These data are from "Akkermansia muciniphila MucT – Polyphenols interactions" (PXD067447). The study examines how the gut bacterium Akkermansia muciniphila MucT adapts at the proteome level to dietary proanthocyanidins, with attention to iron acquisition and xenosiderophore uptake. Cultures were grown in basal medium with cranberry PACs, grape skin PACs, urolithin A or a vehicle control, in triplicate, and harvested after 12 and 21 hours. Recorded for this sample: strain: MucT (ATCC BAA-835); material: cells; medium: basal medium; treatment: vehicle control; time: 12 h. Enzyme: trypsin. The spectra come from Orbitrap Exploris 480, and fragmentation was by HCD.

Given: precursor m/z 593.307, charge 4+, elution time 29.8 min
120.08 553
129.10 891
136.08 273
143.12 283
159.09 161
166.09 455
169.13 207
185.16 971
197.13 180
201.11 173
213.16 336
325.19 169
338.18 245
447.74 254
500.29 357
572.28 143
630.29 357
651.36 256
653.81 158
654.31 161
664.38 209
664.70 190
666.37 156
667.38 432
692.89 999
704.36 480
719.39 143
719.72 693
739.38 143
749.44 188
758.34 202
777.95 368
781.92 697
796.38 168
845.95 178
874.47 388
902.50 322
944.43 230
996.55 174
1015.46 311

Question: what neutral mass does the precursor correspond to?
2369.199 Da [(m/z − 1.00728) × 4].

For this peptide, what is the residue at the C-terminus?
Residue: arginine (R).

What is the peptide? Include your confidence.
LFRYAKDAVYKAWQYEYR
Reliability: 0.99
Also possible: none in contention

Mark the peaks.
120.08  F immonium
136.08  Y immonium
159.09  W immonium
338.18  y2
447.74  b7²⁺
572.28  y8²⁺
630.29  y4
651.36  b5
653.81  y9²⁺
654.31  y9²⁺+i
796.38  y12²⁺
944.43  y6
1015.46  y7